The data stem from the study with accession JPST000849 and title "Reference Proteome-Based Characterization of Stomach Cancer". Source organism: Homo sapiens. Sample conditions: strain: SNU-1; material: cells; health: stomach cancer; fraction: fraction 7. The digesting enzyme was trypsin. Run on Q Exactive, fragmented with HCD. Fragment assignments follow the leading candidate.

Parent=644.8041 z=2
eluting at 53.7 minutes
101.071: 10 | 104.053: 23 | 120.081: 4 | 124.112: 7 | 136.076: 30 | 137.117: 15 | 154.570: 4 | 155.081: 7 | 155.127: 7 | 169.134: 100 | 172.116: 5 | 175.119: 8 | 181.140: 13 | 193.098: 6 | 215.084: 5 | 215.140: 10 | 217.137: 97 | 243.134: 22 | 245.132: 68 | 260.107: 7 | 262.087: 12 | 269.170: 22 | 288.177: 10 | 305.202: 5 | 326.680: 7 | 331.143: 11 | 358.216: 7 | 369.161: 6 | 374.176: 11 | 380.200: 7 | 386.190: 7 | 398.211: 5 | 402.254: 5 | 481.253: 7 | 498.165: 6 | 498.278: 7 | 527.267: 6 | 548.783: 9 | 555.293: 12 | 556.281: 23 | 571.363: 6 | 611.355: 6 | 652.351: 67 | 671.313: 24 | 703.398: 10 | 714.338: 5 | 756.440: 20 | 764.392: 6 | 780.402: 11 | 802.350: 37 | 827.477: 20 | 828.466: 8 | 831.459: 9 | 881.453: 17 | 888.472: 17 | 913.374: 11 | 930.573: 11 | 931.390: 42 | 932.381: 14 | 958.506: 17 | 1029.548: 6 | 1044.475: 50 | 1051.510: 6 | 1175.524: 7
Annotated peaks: 155.127: y1 +K(+8.01), 269.170: y2 +N, 398.211: y3 +E, 556.281: y5 +GT, 671.313: y6 +D, 802.350: y7 +M, 931.390: y8 +E, 1044.475: y9 +I, 1175.524: y10 +M, 245.132: b2 +LM, 358.216: b3 +I, 137.117: y1-H2O, 380.200: y3-H2O, 481.253: y4-H2O, 913.374: y8-H2O, 217.137: a2, 215.140: int(IE-CO), 243.134: int(IE), 374.176: int(MIE), 104.053: imm. M
Proposed sequence: LMIEMDGTENK(+8.01)
Conf.: almost certain, 99%
Mods: a heavy SILAC label on K11
Intensity explained: 47%
Source protein: Alpha-enolase (ENO1, P06733)
Residues: 93-103
Taxon: Homo sapiens
Measured neutral mass: 1287.594 Da